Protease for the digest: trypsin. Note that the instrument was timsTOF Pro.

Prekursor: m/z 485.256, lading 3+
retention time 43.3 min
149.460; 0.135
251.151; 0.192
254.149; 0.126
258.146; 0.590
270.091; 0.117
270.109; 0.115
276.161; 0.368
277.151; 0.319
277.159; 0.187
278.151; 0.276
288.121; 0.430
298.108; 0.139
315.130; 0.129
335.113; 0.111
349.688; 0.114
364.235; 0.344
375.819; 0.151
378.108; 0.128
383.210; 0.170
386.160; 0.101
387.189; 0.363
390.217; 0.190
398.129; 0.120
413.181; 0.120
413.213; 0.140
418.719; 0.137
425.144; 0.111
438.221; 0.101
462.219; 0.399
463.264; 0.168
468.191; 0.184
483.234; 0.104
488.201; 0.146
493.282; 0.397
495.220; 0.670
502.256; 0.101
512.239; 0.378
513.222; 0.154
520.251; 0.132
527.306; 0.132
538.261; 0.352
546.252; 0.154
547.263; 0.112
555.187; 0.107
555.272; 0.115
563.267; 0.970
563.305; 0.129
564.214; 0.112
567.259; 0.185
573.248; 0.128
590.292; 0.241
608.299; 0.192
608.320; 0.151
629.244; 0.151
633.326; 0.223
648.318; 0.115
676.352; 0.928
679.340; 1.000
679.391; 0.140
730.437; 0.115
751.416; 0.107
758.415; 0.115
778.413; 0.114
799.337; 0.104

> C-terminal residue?
K, lysine.

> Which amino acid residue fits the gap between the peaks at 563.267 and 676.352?
Measured gap 113.085 versus residue mass 113.084: a match to leucine or isoleucine (L/I).

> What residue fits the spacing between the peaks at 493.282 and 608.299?
The residue mass of aspartate (D) is 115.027, which matches the gap of 115.017.

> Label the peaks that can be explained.
462.22 = y4, 563.27 = y5 +T, 676.35 = y6 +I, 251.15 = b2 +LH, 364.24 = b3 +I, 493.28 = b4 +E, 608.30 = b5 +D, 679.34 = b6 +A, 778.41 = b7 +V, 258.15 = y2-H2O, 387.19 = y3-H2O, 590.29 = b5-H2O, 270.11 = internal-TGE-H2O, 288.12 = internal-TGE, 495.22 = internal-HIED

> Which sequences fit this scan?
LHIEDAVITGEEK
ID confidence: near certain, 99%
Competing matches: nothing close

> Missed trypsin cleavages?
It has none.

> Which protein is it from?
Complement factor H (A0A8C9YDB2, Sander lucioperca), residues 630 to 642.

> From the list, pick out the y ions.
y4, y5 and y6.

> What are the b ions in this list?
b2, b3, b4, b5, b6 and b7.